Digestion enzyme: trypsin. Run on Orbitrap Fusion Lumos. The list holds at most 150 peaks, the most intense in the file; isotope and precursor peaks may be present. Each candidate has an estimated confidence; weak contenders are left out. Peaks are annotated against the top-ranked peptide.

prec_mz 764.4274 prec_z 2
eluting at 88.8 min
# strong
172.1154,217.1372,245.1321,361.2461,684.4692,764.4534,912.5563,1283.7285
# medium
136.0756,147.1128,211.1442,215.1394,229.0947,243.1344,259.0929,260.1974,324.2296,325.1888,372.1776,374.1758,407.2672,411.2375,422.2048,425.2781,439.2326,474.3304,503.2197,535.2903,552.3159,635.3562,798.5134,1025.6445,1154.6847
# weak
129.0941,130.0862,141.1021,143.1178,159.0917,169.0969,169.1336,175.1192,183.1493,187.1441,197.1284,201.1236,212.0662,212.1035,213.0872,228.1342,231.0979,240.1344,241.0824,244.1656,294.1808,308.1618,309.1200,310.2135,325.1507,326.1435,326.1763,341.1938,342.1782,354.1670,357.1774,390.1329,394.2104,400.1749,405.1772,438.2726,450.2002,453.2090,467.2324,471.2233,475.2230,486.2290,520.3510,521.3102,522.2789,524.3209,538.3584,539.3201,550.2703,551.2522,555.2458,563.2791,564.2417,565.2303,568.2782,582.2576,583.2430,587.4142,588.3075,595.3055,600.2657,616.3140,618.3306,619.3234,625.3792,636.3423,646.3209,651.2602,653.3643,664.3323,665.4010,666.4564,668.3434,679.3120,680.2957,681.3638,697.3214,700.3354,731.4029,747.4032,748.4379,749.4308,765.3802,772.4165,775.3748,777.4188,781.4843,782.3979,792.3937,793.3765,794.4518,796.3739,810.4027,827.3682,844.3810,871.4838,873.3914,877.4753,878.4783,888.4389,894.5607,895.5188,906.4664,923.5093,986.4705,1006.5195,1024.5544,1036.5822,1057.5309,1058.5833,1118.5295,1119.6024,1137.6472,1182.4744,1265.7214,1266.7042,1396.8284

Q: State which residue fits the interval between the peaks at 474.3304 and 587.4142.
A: Gap 113.0838: leucine or isoleucine (L/I), residue mass 113.0841.

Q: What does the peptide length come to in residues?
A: 13 residues in total.

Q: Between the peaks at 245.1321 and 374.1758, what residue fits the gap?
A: The gap comes to 129.0437. The residue that fits is glutamate (E), residue mass 129.0426.

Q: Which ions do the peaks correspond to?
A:
- y1, 147.1128
- y2, 260.1974
- y3, 361.2461
- y4, 474.3304
- y5, 587.4142
- y6, 684.4692
- y7, 798.5134
- y8, 912.5563
- y9, 1025.6445
- y10, 1154.6847
- y11, 1283.7285
- b2, 245.1321
- b3, 374.1758
- b4, 503.2197
- b7, 844.3810
- y1-17, 130.0862
- y6-18, 666.4564
- y7-17, 781.4843
- y8-17, 895.5188
- y10-17, 1137.6472
- y11-18, 1265.7214
- y11-17, 1266.7042
- b7-17, 827.3682
- a2, 217.1372
- a4, 475.2230
- int PL-28, 183.1493
- int IT-28, 187.1441
- int IT-18, 197.1284
- int PL, 211.1442
- int NP, 212.1035
- int IT, 215.1394
- int IN, 228.1342
- int NN, 229.0947
- int EE-28, 231.0979
- int EE-18, 241.0824
- int IE, 243.1344
- int EE, 259.0929
- int PLI, 324.2296
- int NPL, 325.1888
- int INN, 342.1782
- int IEE-18, 354.1670
- int EIN, 357.1774
- int IEE, 372.1776
- int PLIT, 425.2781
- int NPLI, 438.2726
- int INNP, 439.2326
- int EINN, 471.2233
- int PLITI, 538.3584

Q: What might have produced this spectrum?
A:
  MIEEINNPLITIK [very strong, 99%]

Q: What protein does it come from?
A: Cytochrome c oxidase subunit 2 (COII, A0A089VLA2, Cuerna striata), residues 86 to 98 (not unique: other genes encoding it, 1).

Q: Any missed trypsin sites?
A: None.

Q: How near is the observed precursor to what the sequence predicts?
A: Theoretical m/z 764.4262; mass error +1.6 ppm.